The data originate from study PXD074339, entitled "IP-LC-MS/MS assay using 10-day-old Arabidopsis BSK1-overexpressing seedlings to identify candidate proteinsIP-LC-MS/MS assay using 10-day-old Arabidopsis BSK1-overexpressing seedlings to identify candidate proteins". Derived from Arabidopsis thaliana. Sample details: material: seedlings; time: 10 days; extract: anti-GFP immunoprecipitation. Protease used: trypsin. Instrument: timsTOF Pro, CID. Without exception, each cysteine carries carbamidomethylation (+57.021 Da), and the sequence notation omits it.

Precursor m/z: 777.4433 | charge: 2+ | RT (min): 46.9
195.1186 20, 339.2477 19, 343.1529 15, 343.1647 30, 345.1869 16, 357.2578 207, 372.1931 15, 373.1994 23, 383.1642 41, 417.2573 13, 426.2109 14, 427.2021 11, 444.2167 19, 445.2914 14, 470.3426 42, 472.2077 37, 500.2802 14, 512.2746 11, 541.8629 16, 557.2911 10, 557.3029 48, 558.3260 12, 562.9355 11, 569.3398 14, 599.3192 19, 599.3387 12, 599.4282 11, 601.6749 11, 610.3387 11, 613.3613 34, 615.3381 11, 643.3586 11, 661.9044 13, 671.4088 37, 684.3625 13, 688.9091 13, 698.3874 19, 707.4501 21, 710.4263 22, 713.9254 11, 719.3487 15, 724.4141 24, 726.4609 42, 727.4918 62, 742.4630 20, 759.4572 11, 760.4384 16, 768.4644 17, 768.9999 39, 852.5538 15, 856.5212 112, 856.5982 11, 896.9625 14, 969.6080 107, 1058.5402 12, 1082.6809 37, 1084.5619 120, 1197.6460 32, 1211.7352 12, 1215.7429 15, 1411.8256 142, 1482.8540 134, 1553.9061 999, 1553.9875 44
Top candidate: AAAEELLEKEIPLK (secure)
Elemental formula: C70H120N16O23
Monoisotopic mass: 1552.8712 Da
Precursor neutral mass: 1552.872 Da
What each peak is:
195.1186 20 ?, 339.2477 19 ?, 343.1529 15 ?, 343.1647 30 b4, 345.1869 16 ?, 357.2578 207 ?, 372.1931 15 ?, 373.1994 23 ?, 383.1642 41 ?, 417.2573 13 ?, 426.2109 14 ?, 427.2021 11 ?, 444.2167 19 ?, 445.2914 14 ?, 470.3426 42 y4, 472.2077 37 b5, 500.2802 14 ?, 512.2746 11 ?, 541.8629 16 ?, 557.2911 10 ?, 557.3029 48 ?, 558.3260 12 ?, 562.9355 11 ?, 569.3398 14 ?, 599.3192 19 ?, 599.3387 12 ?, 599.4282 11 ?, 601.6749 11 ?, 610.3387 11 ?, 613.3613 34 ?, 615.3381 11 ?, 643.3586 11 ?, 661.9044 13 ?, 671.4088 37 ?, 684.3625 13 ?, 688.9091 13 ?, 698.3874 19 ?, 707.4501 21 ?, 710.4263 22 ?, 713.9254 11 ?, 719.3487 15 ?, 724.4141 24 ?, 726.4609 42 ?, 727.4918 62 ?, 742.4630 20 ?, 759.4572 11 ?, 760.4384 16 ?, 768.4644 17 ?, 768.9999 39 ?, 852.5538 15 ?, 856.5212 112 y7, 856.5982 11 ?, 896.9625 14 ?, 969.6080 107 y8, 1058.5402 12 ?, 1082.6809 37 ?, 1084.5619 120 b10, 1197.6460 32 b11, 1211.7352 12 y10, 1215.7429 15 ?, 1411.8256 142 y12, 1482.8540 134 y13, 1553.9061 999 ?, 1553.9875 44 ?